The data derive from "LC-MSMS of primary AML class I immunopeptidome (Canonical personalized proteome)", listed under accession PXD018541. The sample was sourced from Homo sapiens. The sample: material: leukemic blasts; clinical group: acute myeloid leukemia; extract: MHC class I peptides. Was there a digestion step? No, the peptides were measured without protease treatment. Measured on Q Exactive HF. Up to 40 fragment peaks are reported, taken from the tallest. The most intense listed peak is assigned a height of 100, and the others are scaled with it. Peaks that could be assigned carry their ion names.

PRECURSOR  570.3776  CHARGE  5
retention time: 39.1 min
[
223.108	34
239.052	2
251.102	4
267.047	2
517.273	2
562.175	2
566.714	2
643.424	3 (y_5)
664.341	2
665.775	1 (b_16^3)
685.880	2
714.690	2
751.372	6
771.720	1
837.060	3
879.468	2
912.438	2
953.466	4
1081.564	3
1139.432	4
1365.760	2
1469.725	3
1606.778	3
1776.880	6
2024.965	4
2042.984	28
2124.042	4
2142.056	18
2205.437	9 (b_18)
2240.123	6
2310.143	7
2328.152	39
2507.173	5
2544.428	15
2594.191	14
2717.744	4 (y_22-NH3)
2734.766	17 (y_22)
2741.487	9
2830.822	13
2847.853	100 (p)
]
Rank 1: LRAPRKKIHRRVLKKNPLKNLRI, probability 60%
Measured neutral mass: 2846.852 Da